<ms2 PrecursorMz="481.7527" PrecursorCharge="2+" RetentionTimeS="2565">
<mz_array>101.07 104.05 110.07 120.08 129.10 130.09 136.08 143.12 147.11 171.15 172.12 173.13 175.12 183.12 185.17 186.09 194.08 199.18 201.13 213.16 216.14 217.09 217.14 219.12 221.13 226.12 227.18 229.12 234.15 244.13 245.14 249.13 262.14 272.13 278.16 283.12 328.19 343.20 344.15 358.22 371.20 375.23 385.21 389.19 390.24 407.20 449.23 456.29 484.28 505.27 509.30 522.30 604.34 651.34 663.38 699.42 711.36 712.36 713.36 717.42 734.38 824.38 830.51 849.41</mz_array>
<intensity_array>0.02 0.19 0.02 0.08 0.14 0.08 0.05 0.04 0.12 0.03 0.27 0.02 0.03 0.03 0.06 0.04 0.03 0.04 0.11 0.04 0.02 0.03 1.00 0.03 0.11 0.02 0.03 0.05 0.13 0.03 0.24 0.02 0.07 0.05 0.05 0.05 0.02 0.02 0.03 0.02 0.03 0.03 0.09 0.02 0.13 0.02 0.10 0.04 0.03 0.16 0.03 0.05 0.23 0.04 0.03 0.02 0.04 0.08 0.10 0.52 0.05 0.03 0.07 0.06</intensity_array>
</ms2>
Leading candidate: LN[Deamidated]DIVEMK (90%)
Modified residues: deamidation on N2
Elemental formula: C41H71N9O15S
Calculated monoisotopic mass: 961.4790 Da
Precursor mass error: +12.3 ppm
Cleavages seen: 6 of 7
Observed mass: 961.491 Da
Residues whose order the peaks leave open: I4-V5
Interpreted peaks:
| m/z | ion |
|---|---|
| 104.05 | imm M |
| 129.10 | y1-H2O |
| 130.09 | y1-NH3 |
| 147.11 | y1 |
| 201.13 | a2 |
| 229.12 | b2 |
| 278.16 | y2 |
| 344.15 | b3 |
| 389.19 | y3-H2O |
| 407.20 | y3 |
| 734.38 | y6 |
| 849.41 | y7 |

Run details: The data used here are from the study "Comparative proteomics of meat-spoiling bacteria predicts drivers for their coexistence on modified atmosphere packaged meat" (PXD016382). Recorded for this sample: material: bacterial cells; medium: meat simulation medium; time: exponential growth phase. The proteins were cleaved with trypsin. Data were collected with HCD fragmentation on Q Exactive HF-X.